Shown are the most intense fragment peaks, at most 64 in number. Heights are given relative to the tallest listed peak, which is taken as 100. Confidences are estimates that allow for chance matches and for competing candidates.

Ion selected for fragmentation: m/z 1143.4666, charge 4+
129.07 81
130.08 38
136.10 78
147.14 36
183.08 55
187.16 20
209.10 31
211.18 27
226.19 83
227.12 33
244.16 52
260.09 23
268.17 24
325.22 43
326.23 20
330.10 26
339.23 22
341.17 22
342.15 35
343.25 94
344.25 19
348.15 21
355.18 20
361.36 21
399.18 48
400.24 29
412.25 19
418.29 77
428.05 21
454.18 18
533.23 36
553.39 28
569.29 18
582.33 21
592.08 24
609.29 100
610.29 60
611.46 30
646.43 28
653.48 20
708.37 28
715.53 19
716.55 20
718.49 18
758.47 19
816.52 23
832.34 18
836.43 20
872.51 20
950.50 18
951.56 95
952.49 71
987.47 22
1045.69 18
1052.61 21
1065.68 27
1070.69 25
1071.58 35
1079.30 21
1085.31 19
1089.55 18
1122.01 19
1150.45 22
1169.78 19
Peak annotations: no assignments
Call: none found
Measured neutral mass: 4569.837 Da

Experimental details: Sample source (organism): Mus musculus. Instrument | Orbitrap Fusion Lumos. Fragment masses are of low resolution, good to about 0.5 m/z.